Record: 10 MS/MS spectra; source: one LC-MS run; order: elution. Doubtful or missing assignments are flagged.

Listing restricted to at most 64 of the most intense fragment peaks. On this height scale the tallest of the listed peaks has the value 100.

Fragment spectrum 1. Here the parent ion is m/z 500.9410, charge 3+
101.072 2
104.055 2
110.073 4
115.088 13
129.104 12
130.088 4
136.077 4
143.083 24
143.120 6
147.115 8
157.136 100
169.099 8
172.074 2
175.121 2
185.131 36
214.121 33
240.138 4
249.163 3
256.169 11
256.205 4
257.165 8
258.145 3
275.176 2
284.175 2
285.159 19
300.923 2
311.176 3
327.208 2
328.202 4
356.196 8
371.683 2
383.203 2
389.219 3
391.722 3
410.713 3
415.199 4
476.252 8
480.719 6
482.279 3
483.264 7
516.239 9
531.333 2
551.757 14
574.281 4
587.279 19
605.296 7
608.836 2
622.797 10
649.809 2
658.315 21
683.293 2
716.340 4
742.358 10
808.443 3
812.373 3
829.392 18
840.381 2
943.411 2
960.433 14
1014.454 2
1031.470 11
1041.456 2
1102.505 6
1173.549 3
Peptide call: NGIVTHAPLAQDHK - highly likely, 90%
Modified residues: none; Intensity explained: 13%; Bond coverage: 6 of 13; Protein's organism: Leuconostoc gasicomitatum; Order taken from the database: N1-G2, V4-A7, L9-D12
Ion assignments:
| m/z | ion |
|---|---|
| 101.072 | imm Q |
| 110.073 | imm H |
| 129.104 | y1-H2O |
| 130.088 | y1-NH3 |
| 147.115 | y1 |
| 172.074 | b2 |
| 257.165 | a3 |
| 284.175 | y2 |
| 285.159 | b3 |
| 356.196 | y6++ |
| 608.836 | y11++ |
| 808.443 | y7 |
Probably co-isolated: AIAAAAAMSHESNQK [z=3] - b2 185.131, b3 256.169, y2 275.176, b4 327.208, y3 389.219, y4 476.252, y5 605.296, y6 742.358, y7 829.392, y8 960.433, y9 1031.470, y10 1102.505, y11 1173.549

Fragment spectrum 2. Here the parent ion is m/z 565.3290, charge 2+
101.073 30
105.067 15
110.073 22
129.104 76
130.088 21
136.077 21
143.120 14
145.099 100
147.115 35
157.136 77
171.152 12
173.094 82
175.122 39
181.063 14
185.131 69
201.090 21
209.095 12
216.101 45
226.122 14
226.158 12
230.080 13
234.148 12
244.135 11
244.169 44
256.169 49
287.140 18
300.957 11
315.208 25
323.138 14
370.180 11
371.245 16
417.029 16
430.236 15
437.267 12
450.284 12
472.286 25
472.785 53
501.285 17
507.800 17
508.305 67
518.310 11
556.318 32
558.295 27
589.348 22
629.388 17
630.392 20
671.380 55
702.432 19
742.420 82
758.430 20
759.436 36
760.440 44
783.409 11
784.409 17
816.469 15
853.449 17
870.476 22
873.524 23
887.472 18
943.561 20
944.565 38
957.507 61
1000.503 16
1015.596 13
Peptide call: EALNLATNRK - highly likely, 90%
Modified residues: none; Intensity explained: 18%; Bond coverage: 5 of 9; Order taken from the database: E1-A2, L3-N4, T7-R9
Ion assignments:
| m/z | ion |
|---|---|
| 129.104 | y1-H2O |
| 130.088 | y1-NH3 |
| 147.115 | y1 |
| 173.094 | a2 |
| 201.090 | b2 |
| 501.285 | y4-NH3 |
| 518.310 | y4 |
| 556.318 | parent-H2O++ |
| 589.348 | y5 |
| 702.432 | y6 |

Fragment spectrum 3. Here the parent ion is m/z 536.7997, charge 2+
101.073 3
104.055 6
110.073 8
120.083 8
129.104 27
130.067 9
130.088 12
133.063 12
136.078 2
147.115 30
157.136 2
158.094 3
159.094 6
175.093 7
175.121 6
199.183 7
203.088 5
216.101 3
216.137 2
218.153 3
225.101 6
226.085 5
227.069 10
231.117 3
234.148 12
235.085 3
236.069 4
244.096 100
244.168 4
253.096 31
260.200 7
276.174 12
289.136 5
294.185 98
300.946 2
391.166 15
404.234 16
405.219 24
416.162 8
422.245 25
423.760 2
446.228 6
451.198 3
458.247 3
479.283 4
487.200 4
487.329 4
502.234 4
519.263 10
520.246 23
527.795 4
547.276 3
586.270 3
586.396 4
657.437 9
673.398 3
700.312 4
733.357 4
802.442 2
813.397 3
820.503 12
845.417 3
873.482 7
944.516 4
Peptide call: DHYAVGGILK - almost certain, 99%
Modified residues: none; Intensity explained: 28%; Bond coverage: 8 of 9; Protein's organism: Leuconostoc gasicomitatum; Order taken from the database: none
Ion assignments:
| m/z | ion |
|---|---|
| 110.073 | imm H |
| 129.104 | y1-H2O |
| 130.088 | y1-NH3 |
| 136.078 | imm Y |
| 147.115 | y1 |
| 225.101 | a2 |
| 235.085 | b2-H2O |
| 244.168 | y5++ |
| 253.096 | b2 |
| 260.200 | y2 |
| 416.162 | b3 |
| 479.283 | y9++ |
| 487.200 | b4 |
| 487.329 | y5 |
| 527.795 | parent-H2O++ |
| 586.270 | b5 |
| 586.396 | y6 |
| 657.437 | y7 |
| 700.312 | b7 |
| 813.397 | b8 |
| 820.503 | y8 |

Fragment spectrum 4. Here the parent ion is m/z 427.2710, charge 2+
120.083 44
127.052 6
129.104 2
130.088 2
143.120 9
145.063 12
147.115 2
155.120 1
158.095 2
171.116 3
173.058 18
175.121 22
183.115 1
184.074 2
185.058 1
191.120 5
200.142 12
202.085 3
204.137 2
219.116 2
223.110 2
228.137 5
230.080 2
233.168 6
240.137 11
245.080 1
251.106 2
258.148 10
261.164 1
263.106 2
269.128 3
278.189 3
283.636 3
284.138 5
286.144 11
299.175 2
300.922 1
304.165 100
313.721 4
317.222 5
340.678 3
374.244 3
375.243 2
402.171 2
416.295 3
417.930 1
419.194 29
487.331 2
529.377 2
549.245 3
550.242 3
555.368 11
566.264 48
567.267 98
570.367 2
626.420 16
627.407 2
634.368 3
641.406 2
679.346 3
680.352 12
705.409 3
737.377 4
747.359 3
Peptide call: NIAPGLIR - more likely than not, 75%
Ion assignments:
| m/z | ion |
|---|---|
| 158.095 | y1-NH3 |
| 175.121 | y1 |
| 200.142 | a2 |
| 228.137 | b2 |
| 278.189 | y5++ |
| 299.175 | b3 |
| 555.368 | y5 |
Probably co-isolated: DGLFDER [z=2] - b2 173.058, b3 286.144, y2 304.165, y3 419.194, y4 566.264, y5 679.346

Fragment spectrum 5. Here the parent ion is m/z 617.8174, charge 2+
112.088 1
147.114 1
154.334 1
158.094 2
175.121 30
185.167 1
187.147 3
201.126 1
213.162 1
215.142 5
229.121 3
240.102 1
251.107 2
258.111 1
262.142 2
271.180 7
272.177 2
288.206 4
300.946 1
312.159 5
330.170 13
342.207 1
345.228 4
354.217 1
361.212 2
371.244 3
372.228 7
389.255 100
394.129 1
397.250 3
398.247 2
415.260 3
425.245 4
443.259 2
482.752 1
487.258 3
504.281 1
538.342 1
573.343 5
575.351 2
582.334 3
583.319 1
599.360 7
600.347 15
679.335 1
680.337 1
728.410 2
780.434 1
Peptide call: DYDLSQQLPR - about even, 50%; alternatively DYDLQSQLPR - about even, 40%
These differ by one swap of neighbours.
Ion assignments (top candidate):
| m/z | ion |
|---|---|
| 112.088 | imm R-NH3 |
| 158.094 | y1-NH3 |
| 175.121 | y1 |
| 251.107 | a2 |
| 272.177 | y2 |
| 394.129 | b3 |
| 728.410 | y6 |

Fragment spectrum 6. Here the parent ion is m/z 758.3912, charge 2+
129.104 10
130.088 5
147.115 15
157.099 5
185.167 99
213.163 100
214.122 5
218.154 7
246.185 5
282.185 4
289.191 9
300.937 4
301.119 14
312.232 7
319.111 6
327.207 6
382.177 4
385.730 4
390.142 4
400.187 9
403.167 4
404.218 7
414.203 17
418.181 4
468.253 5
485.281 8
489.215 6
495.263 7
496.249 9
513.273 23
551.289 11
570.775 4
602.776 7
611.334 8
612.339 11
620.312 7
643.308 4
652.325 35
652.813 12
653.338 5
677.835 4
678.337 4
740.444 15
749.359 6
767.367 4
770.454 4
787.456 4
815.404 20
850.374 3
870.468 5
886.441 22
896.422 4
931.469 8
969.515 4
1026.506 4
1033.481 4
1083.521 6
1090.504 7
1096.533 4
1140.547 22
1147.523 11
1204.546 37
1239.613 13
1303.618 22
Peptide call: VIVGGGM(ox)AYTFDAAK - almost certain, 99%
Modified residues: oxidation on M7; Intensity explained: 63%; Bond coverage: 12 of 14; Order taken from the database: V1-I2, Y9-T10
Ion assignments:
| m/z | ion |
|---|---|
| 129.104 | y1-H2O |
| 130.088 | y1-NH3 |
| 147.115 | y1 |
| 157.099 | int VG |
| 185.167 | a2 |
| 213.163 | b2 |
| 214.122 | int VGG |
| 218.154 | y2 |
| 289.191 | y3 |
| 312.232 | b3 |
| 319.111 | int GGGM(ox) |
| 327.207 | int IVGG |
| 404.218 | y4 |
| 551.289 | y5 |
| 570.775 | y12-CH4SO++ |
| 602.776 | y12++ |
| 643.308 | y13-H2O++ |
| 815.404 | y7 |
| 886.441 | y8 |
| 1026.506 | y10-CH4SO |
| 1033.481 | y9 |
| 1083.521 | y11-CH4SO |
| 1090.504 | y10 |
| 1140.547 | y12-CH4SO |
| 1147.523 | y11 |
| 1204.546 | y12 |
| 1239.613 | y13-CH4SO |
| 1303.618 | y13 |

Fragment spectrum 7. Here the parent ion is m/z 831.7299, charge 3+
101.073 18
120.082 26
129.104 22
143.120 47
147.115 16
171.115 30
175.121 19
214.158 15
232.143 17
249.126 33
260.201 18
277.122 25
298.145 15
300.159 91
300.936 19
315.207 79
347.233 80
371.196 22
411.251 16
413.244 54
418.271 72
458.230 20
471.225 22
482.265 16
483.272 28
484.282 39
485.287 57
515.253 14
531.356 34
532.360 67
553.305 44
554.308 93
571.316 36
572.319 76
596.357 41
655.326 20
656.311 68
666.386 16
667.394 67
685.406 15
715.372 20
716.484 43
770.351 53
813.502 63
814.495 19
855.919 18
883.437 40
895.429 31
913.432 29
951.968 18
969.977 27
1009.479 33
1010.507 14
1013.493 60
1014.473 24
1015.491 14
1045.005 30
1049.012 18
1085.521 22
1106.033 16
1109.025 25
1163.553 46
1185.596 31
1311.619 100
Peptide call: FEQADITTRPM(ox)SYLYAENDGR - highly likely, 90%
Modified residues: oxidation on M11; Intensity explained: 14%; Bond coverage: 7 of 20; Order taken from the database: F1-E2, T7-D19
Ion assignments:
| m/z | ion |
|---|---|
| 101.073 | imm Q |
| 120.082 | imm F |
| 175.121 | y1 |
| 232.143 | y2 |
| 249.126 | a2 |
| 277.122 | b2 |
| 770.351 | b13-NH3++ |
| 895.429 | y15++ |
| 951.968 | y16++ |
| 1009.479 | y17++ |
| 1045.005 | y18++ |
| 1109.025 | y19++ |

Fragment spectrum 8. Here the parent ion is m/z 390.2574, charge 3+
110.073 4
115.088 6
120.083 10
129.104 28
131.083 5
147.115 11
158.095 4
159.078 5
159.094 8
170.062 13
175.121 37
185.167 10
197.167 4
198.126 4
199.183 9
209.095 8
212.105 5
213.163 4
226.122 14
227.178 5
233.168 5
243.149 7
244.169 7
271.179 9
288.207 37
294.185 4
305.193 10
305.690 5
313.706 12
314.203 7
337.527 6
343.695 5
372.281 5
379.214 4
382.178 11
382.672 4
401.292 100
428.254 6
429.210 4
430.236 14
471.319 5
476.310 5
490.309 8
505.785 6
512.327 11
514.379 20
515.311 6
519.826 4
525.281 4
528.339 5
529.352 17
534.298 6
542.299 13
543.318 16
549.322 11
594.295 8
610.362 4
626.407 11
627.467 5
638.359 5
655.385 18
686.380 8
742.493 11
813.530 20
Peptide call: INKADLIILR - almost certain, 99%
Modified residues: none; Intensity explained: 47%; Bond coverage: 9 of 9; Order taken from the database: none
Ion assignments:
| m/z | ion |
|---|---|
| 158.095 | y1-NH3 |
| 175.121 | y1 |
| 199.183 | int LI-CO |
| 227.178 | int LI |
| 243.149 | int NK |
| 271.179 | y2-NH3 |
| 288.207 | y2 |
| 401.292 | y3 |
| 428.254 | int KADL |
| 471.319 | y8++ |
| 514.379 | y4 |
| 519.826 | y9-NH3++ |
| 528.339 | y9++ |
| 542.299 | b5 |
| 627.467 | y5 |
| 638.359 | b6-NH3 |
| 655.385 | b6 |
| 742.493 | y6 |
| 813.530 | y7 |

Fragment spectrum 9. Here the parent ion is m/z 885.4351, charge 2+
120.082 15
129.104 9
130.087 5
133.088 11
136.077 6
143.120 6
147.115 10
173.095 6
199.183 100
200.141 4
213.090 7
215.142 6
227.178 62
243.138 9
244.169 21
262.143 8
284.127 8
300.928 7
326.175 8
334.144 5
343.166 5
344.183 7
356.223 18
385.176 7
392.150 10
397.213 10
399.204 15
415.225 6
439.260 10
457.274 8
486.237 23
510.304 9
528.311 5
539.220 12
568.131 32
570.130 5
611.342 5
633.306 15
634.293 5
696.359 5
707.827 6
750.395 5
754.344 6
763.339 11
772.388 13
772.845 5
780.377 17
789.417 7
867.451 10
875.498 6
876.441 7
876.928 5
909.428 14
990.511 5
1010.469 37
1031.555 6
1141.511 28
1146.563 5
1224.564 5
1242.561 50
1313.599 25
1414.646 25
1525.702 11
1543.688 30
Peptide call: IIETATMTEFFSHDK - almost certain, 99%
Modified residues: none; Intensity explained: 69%; Bond coverage: 13 of 14; Order taken from the database: none
Ion assignments:
| m/z | ion |
|---|---|
| 120.082 | imm F |
| 129.104 | y1-H2O |
| 130.087 | y1-NH3 |
| 147.115 | y1 |
| 173.095 | int TA |
| 199.183 | a2 |
| 215.142 | int IE-CO |
| 227.178 | b2 |
| 243.138 | int IE |
| 262.143 | y2 |
| 326.175 | int IET-H2O |
| 344.183 | int IET |
| 356.223 | b3 |
| 399.204 | y3 |
| 415.225 | int IETA |
| 439.260 | b4-H2O |
| 457.274 | b4 |
| 486.237 | y4 |
| 510.304 | b5-H2O |
| 528.311 | b5 |
| 611.342 | b6-H2O |
| 633.306 | y5 |
| 707.827 | y12++ |
| 780.377 | y6 |
| 876.928 | parent-NH3++ |
| 909.428 | y7 |
| 1010.469 | y8 |
| 1141.511 | y9 |
| 1242.561 | y10 |
| 1313.599 | y11 |
| 1414.646 | y12 |
| 1543.688 | y13 |

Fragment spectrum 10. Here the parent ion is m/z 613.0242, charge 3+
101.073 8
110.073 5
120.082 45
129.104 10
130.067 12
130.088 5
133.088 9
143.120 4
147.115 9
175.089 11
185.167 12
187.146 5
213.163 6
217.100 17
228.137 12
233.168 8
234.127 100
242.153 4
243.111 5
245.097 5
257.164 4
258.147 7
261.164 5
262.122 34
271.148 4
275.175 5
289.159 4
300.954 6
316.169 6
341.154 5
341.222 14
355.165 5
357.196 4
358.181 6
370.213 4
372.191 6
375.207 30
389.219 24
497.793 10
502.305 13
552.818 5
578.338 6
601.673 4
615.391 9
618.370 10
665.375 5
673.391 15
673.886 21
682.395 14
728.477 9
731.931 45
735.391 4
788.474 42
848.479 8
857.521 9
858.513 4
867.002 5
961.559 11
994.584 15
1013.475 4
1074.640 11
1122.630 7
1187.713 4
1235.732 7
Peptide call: NFLVQLQHELLINQK - almost certain, 99%
Modified residues: none; Intensity explained: 79%; Bond coverage: 12 of 14; Order taken from the database: N1-F2, L6-Q7
Ion assignments:
| m/z | ion |
|---|---|
| 101.073 | imm Q |
| 110.073 | imm H |
| 120.082 | imm F |
| 129.104 | y1-H2O |
| 130.088 | y1-NH3 |
| 147.115 | y1 |
| 185.167 | int LV-CO |
| 213.163 | int LV |
| 228.137 | int VQ |
| 233.168 | int FL-CO |
| 234.127 | a2 |
| 242.153 | int QL |
| 243.111 | int NQ |
| 245.097 | b2-NH3 |
| 257.164 | y2-H2O |
| 258.147 | y2-NH3 |
| 261.164 | int FL |
| 262.122 | b2 |
| 275.175 | y2 |
| 341.222 | int LVQ |
| 357.196 | b3-H2O |
| 358.181 | b3-NH3 |
| 370.213 | int QLQ |
| 372.191 | y3-NH3 |
| 375.207 | b3 |
| 389.219 | y3 |
| 497.793 | y8++ |
| 502.305 | y4 |
| 552.818 | y9-H2O++ |
| 615.391 | y5 |
| 618.370 | y10++ |
| 673.391 | y11-H2O++ |
| 673.886 | y11-NH3++ |
| 682.395 | y11++ |
| 728.477 | y6 |
| 731.931 | y12++ |
| 788.474 | y13++ |
| 857.521 | y7 |
| 994.584 | y8 |
| 1235.732 | y10 |

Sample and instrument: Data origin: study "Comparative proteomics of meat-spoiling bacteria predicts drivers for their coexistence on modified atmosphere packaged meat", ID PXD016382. Sample conditions: material: bacterial cells; medium: meat simulation medium; time: exponential growth phase. Digestion was done with trypsin. Which instrument and fragmentation? Q Exactive HF-X and HCD.